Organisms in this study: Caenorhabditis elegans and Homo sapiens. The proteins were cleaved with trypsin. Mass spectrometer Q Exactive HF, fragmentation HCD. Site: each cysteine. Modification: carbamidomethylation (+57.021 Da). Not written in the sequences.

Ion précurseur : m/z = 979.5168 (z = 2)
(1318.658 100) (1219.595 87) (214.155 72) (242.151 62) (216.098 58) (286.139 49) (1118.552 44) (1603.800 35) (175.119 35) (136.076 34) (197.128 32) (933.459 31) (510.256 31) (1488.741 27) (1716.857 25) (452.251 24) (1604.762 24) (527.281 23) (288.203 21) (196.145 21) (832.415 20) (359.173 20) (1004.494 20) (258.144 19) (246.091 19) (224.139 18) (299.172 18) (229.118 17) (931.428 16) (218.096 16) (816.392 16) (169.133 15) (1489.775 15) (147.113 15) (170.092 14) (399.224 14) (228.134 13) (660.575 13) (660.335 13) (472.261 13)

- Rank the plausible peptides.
  #1 QIIDGIVTNATTAENEIR [very strong]

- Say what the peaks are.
  - 175.119: y(1)
- 214.155: a(2)
- 216.098: internal-TN
- 224.139: b(2)-H2O
- 229.118: internal-ID
- 242.151: b(2)
- 286.139: internal-IDG
- 288.203: y(2)
- 399.224: internal-IIDG
- 452.251: b(4)-H2O
- 510.256: b(5)-NH3
- 527.281: b(5)
- 660.335: y(5)
- 832.415: y(7)
- 933.459: y(8)
- 1004.494: y(9)
- 1118.552: y(10)
- 1219.595: y(11)
- 1318.658: y(12)
- 1488.741: y(14)
- 1603.800: y(15)
- 1716.857: y(16)

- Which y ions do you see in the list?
  y1, y2, y5, y7, y8, y9, y10, y11, y12, y14, y15 and y16.

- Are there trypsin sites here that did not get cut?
  Count: 0.

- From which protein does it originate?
  Protein lin-41 (lin-41, Q9U489, Caenorhabditis elegans), residues 546 to 563.

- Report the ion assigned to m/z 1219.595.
  The ion at m/z 1219.595 is y(11), corresponding to the last 11 residues (TNATTAENEIR), charge 1+.